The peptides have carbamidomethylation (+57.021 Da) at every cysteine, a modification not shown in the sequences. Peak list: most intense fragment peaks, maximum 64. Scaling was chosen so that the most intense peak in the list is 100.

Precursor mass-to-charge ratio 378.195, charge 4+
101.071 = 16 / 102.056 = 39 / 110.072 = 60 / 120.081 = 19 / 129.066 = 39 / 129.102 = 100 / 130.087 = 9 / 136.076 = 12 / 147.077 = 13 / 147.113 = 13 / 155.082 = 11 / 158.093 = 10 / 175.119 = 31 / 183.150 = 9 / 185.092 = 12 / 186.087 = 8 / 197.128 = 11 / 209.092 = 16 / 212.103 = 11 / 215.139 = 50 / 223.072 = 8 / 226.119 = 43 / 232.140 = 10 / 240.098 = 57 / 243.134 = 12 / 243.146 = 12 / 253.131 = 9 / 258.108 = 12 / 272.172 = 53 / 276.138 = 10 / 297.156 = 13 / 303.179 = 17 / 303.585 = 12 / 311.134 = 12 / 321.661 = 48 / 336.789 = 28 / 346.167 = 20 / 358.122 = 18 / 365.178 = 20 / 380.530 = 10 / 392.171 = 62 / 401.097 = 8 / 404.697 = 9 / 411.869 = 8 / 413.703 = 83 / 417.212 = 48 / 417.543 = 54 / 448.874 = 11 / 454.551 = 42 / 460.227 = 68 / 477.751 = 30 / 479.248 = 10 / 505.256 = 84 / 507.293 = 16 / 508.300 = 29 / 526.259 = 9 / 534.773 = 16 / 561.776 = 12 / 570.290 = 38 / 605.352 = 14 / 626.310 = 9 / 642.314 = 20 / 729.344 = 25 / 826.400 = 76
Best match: LEQANKPSHLCGR (almost certain, 99%)
Modifications: only the fixed ones
Bond coverage: 11 of 12
Observed mass: 1508.751 Da
Ion assignments:
101.071 = 16 "immonium Q" / 102.056 = 39 "immonium E" / 110.072 = 60 "immonium H" / 120.081 = 19 "n/a" / 129.066 = 39 "n/a" / 129.102 = 100 "n/a" / 130.087 = 9 "n/a" / 136.076 = 12 "n/a" / 147.077 = 13 "n/a" / 147.113 = 13 "n/a" / 155.082 = 11 "n/a" / 158.093 = 10 "y1-NH3" / 175.119 = 31 "y1" / 183.150 = 9 "n/a" / 185.092 = 12 "int PS" / 186.087 = 8 "int AN" / 197.128 = 11 "n/a" / 209.092 = 16 "n/a" / 212.103 = 11 "n/a" / 215.139 = 50 "a2" / 223.072 = 8 "n/a" / 226.119 = 43 "n/a" / 232.140 = 10 "y2" / 240.098 = 57 "int EQ-H2O" / 243.134 = 12 "b2" / 243.146 = 12 "int NK" / 253.131 = 9 "y4^2" / 258.108 = 12 "int EQ" / 272.172 = 53 "n/a" / 276.138 = 10 "y7^3" / 297.156 = 13 "n/a" / 303.179 = 17 "n/a" / 303.585 = 12 "n/a" / 311.134 = 12 "n/a" / 321.661 = 48 "y5^2" / 336.789 = 28 "n/a" / 346.167 = 20 "n/a" / 358.122 = 18 "n/a" / 365.178 = 20 "y6^2" / 380.530 = 10 "y10^3" / 392.171 = 62 "y3" / 401.097 = 8 "n/a" / 404.697 = 9 "y7-H2O^2" / 411.869 = 8 "n/a" / 413.703 = 83 "y7^2" / 417.212 = 48 "n/a" / 417.543 = 54 "n/a" / 448.874 = 11 "n/a" / 454.551 = 42 "n/a" / 460.227 = 68 "n/a" / 477.751 = 30 "y8^2" / 479.248 = 10 "n/a" / 505.256 = 84 "y4" / 507.293 = 16 "n/a" / 508.300 = 29 "n/a" / 526.259 = 9 "y9-NH3^2" / 534.773 = 16 "y9^2" / 561.776 = 12 "y10-NH3^2" / 570.290 = 38 "y10^2" / 605.352 = 14 "n/a" / 626.310 = 9 "n/a" / 642.314 = 20 "y5" / 729.344 = 25 "y6" / 826.400 = 76 "y7"

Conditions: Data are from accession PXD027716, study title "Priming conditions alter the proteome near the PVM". The sample was prepared from Mus musculus. Conditions of this sample: strain: T. gondii ME49 expressing GFP and luciferase; material: bone marrow-derived dendritic cells; treatment: Toxoplasma gondii infection; time: 2 h post-infection. Cleaved with trypsin. Instrument and fragmentation method: Q Exactive HF, HCD.